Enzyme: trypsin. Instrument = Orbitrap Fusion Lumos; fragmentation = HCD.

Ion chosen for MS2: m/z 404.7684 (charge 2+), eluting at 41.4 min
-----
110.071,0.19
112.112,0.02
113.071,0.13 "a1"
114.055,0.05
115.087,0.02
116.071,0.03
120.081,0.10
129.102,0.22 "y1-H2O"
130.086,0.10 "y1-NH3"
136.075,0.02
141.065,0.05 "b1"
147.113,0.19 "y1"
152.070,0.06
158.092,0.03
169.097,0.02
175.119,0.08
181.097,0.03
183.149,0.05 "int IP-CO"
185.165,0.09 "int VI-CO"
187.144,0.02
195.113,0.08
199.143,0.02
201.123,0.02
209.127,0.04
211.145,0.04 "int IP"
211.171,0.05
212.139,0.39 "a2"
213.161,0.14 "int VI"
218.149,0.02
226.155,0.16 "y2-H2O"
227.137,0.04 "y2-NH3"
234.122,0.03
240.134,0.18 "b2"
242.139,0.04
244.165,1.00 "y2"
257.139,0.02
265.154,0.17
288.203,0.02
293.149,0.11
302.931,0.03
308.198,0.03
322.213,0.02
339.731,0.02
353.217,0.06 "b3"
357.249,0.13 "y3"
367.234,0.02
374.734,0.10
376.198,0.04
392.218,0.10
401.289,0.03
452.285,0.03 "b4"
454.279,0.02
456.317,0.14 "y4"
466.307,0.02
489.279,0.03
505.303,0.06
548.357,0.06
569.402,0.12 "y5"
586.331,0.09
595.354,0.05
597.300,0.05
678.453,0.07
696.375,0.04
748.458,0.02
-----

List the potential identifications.
1. (+26)-NVIVIPK 90%

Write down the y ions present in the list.
y1, y2, y3, y4 and y5.

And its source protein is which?
Aldo-keto reductase family 1 member B10 (AKR1B10, O60218), residues 257 to 263.

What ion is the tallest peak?
What appears at m/z 244.165 is y2, namely the last 2 residues (PK), charge 1+.